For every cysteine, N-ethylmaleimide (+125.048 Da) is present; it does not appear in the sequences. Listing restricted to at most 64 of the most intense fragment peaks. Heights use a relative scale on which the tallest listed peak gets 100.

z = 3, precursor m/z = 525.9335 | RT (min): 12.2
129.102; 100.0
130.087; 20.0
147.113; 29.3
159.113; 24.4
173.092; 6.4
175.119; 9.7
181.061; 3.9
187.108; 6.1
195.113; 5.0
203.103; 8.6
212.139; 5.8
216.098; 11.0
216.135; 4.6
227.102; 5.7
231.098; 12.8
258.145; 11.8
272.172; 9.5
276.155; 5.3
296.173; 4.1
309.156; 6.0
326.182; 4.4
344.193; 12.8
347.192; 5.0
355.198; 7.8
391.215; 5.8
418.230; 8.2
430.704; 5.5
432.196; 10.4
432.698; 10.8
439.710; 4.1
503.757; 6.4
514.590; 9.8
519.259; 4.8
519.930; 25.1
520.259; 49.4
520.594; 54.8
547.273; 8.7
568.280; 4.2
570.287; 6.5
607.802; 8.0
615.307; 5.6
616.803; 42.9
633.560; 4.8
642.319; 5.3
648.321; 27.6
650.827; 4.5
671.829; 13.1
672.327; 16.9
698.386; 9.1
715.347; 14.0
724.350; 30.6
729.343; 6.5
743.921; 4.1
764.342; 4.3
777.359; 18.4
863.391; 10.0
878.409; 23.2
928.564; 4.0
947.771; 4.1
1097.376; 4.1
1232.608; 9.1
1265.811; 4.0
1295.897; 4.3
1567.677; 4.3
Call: KSQPEKTETEAAEK
Probability: 0.99
Modifications: none; Chemical formula: C65H110N18O27; Calculated monoisotopic mass: 1574.7788 Da; Precursor error: -0.1 ppm; Cleavages seen: 13 of 13; Observed mass: 1574.779 Da
Peak assignments: {"129.102": "y1-H2O", "130.087": "y1-NH3", "147.113": "y1", "203.103": "int TE-CO", "216.098": "int SQ", "216.135": "b2", "227.102": "int PE", "231.098": "int TE", "258.145": "y2-H2O", "276.155": "y2", "326.182": "b3-H2O", "344.193": "b3", "347.192": "y3", "355.198": "int PEK", "391.215": "b7-H2O^2", "418.230": "y4", "430.704": "y8-H2O^2", "439.710": "y8^2", "503.757": "y9^2", "519.930": "precursor-H2O^3", "520.259": "precursor-NH3^3", "520.594": "precursor-NH3^3 M+1", "547.273": "y5", "568.280": "y10^2", "570.287": "b5", "607.802": "y11-H2O^2", "615.307": "b11^2", "616.803": "y11^2", "642.319": "b12-NH3^2", "648.321": "y6", "650.827": "b12^2", "671.829": "y12-H2O^2", "672.327": "y12-NH3^2", "698.386": "b6", "715.347": "b13^2", "724.350": "y13^2", "777.359": "y7", "878.409": "y8", "1232.608": "y11"}

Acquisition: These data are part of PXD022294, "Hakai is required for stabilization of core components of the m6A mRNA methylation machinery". Organism: Drosophila melanogaster. The sample: strain: S2R+; material: cells; genotype: control knockdown (lacZ dsRNA). Enzyme used for proteolysis: trypsin. Instrument: Q Exactive Plus (fragmentation by HCD).